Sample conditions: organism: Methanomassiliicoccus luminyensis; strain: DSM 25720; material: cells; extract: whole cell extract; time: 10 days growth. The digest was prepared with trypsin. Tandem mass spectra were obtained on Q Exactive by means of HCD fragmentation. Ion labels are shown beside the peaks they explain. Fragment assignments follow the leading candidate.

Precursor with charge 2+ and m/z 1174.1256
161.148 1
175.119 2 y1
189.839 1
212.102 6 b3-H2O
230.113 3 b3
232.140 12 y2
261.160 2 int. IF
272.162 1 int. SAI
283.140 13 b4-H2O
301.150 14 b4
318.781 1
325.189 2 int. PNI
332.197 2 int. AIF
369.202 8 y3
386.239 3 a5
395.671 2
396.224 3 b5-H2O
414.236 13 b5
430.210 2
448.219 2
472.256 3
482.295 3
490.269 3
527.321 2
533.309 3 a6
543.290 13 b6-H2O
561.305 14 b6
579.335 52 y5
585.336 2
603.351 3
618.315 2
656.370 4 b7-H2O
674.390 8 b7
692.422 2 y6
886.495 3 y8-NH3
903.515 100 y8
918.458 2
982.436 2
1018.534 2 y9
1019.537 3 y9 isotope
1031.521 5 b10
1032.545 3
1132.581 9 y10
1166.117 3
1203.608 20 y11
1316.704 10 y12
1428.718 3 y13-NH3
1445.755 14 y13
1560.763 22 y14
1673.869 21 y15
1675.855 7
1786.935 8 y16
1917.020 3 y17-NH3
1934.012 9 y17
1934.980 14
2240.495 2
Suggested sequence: AASAIFILDELANDPNIPLHGR
Reliability: high, 99%
Runners-up: n/a
PTMs: none; Explained intensity: 87%; Backbone bonds with an ion: 17 of 21; Source protein: UPF0147 protein MMINT_16370 (MMINT_16370, R9T8A0)